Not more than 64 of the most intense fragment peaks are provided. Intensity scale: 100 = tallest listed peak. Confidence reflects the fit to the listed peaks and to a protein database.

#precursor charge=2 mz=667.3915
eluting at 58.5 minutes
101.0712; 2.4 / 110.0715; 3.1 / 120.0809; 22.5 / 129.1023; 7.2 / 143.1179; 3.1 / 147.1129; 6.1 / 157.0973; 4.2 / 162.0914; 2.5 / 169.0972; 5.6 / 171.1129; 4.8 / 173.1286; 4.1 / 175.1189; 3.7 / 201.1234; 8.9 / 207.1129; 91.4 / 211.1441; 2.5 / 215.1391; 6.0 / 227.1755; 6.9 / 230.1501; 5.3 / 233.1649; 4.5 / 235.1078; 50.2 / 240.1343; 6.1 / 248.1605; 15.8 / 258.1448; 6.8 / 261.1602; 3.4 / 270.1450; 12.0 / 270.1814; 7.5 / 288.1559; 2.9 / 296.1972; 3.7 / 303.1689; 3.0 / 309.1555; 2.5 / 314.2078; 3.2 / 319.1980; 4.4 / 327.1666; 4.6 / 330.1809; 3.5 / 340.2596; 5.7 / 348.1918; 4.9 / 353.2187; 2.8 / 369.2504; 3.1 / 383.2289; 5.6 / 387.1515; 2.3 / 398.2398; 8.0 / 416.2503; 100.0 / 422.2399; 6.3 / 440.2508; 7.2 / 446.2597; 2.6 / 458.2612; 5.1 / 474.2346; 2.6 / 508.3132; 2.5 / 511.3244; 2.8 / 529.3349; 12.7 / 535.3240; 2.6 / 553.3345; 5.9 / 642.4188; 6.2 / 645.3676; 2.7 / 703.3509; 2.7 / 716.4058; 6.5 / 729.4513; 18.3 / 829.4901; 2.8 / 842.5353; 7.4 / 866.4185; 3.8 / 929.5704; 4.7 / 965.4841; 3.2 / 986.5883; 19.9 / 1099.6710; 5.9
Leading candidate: SFLGSLSLLPATK (99%)
Mods: none | Formula: C62H104N14O18 | Monoisotopic mass: 1332.7653 Da | Bond coverage: 11 of 12 | Source protein: Acetyl-CoA acetyltransferase, mitochondrial (ACAT1, P24752) | Location: 54-66 | Taxon: Homo sapiens
Fragment matches:
416.25  y(4)
207.11  a(2)
235.11  b(2)
120.08  imm. F
986.59  y(10)
729.45  y(7)
248.16  y(2)
529.33  y(5)
270.15  internal PAT
201.12  internal SL
398.24  y(4)-H2O
842.54  y(8)
129.10  y(1)-H2O
227.18  internal LL
258.14  internal LGS
642.42  y(6)
240.13  internal LGS-H2O
147.11  y(1)
1099.67  y(11)
383.23  internal LPAT
169.10  internal PA
230.15  y(2)-H2O
348.19  b(3)
171.11  internal LG
929.57  y(9)
233.16  internal FL-CO
319.20  y(3)
173.13  internal SL-CO
296.20  internal LSL-H2O
330.18  b(3)-H2O
261.16  internal FL
314.21  internal LSL
143.12  internal LG-CO
288.16  internal SLS
511.32  y(5)-H2O
474.23  b(5)-H2O
211.14  internal LP

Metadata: Sample origin: Homo sapiens. Sample details: clinical group: histologically normal; time: adult; material: kidney; extract: basic reversed-phase peptide fractionation; method: basic reversed-phase fractionation, LTQ Orbitrap Velos; fraction: 01. The method of fragmentation was HCD.